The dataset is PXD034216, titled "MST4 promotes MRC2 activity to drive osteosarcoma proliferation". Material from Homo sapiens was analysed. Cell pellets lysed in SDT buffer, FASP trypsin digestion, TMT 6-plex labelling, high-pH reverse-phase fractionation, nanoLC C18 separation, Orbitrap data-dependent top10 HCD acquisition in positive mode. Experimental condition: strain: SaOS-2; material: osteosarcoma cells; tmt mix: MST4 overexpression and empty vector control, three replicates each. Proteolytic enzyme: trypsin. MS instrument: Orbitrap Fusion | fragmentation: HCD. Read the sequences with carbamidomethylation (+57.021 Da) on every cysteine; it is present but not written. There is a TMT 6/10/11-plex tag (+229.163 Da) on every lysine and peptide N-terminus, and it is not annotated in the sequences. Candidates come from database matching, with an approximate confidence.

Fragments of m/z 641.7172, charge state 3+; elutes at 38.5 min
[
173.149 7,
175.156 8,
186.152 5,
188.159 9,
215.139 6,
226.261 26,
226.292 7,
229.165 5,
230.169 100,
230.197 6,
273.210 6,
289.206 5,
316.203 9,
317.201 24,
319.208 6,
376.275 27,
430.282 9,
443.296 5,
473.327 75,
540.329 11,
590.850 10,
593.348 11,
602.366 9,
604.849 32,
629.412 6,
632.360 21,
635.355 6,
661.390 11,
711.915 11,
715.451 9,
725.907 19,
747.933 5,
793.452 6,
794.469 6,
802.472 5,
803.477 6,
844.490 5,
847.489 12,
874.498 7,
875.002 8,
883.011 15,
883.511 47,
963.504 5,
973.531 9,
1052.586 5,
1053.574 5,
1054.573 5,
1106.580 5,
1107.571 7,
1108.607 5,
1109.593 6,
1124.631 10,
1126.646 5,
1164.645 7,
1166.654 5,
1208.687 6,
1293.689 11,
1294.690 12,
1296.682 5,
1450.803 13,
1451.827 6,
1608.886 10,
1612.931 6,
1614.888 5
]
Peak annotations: 376.275 (y1), 473.327 (y2), 602.366 (y3), 715.451 (y4), 844.490 (y5), 973.531 (y6), 317.201 (b1), 430.282 (b2), 593.348 (b3), 540.329 (b5²⁺), 1208.687 (b6), 604.849 (b6²⁺), 661.390 (b7²⁺), 1450.803 (b8), 725.907 (b8²⁺), 289.206 (a1), 230.169 (whole tag)
Best candidate: SLYKEELEPK
Confidence: 99%
Could also be: none close
Theoretical neutral mass: 1922.1333 Da
Share of listed intensity explained: 48%
From protein: Protein O-linked-mannose beta-1,2-N-acetylglucosaminyltransferase 1 (POMGNT1, Q8WZA1)
Location: 456-465
Observed mass: 1922.130 Da
Residues whose order the peaks leave open: none